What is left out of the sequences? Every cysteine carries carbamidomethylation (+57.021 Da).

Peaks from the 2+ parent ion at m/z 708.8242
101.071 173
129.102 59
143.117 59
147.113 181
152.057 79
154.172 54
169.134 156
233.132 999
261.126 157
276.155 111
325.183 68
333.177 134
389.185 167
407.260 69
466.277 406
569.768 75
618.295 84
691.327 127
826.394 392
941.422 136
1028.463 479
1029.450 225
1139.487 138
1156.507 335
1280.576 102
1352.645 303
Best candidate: M[+15.9949]IQSDTSGDYRK 0.99
PTMs: oxidation on M1; Precursor mass error: -0.9 ppm; Bonds covered: 6 of 11; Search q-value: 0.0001; From protein: Annexin (anxa5b, Q803A1); Species: Danio rerio; Residues the ladder does not order: M1-I2, T6-D9, Y10-R11
Ions assigned: imm(Q) = 101.071, y1-18 = 129.102, y1 = 147.113, a2 = 233.132, b2 = 261.126, b3 = 389.185, y3 = 466.277, y7 = 826.394, y8 = 941.422, y9 = 1028.463, y10-17 = 1139.487, y10 = 1156.507

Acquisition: Sample origin: Danio rerio. Conditions of this sample: material: larval heads. The proteins underwent trypsin digestion. Acquired on Q Exactive. Fragment m/z values are singly charged equivalents where a charge could be assigned, and as recorded otherwise.